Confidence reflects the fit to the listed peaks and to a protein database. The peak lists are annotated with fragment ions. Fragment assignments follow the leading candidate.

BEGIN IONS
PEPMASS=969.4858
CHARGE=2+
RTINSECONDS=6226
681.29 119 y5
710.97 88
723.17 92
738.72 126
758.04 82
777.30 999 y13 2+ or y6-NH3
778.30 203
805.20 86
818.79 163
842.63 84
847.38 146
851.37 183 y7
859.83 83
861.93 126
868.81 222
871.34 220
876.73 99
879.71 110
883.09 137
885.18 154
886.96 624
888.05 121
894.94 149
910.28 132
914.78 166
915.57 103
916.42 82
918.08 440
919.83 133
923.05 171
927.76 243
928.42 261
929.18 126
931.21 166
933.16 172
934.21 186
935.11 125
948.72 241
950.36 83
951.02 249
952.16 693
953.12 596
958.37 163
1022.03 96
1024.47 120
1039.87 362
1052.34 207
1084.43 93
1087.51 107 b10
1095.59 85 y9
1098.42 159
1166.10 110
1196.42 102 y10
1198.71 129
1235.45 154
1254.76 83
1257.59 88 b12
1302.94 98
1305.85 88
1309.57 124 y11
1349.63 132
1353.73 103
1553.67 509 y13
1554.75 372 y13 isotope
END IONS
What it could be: {"DLGVPFLTEDGLFDMIR": 0.90}
PTMs: none; Theoretical neutral mass: 1936.9605 Da; Error: -1.8 ppm; Intensity explained: 22%; Bond coverage: 6 of 16; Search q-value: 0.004; Measured neutral mass: 1936.957 Da

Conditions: The sample was digested using trypsin. Fragmentation by CID. Low-resolution MS/MS; allow 0.5 m/z on fragment masses.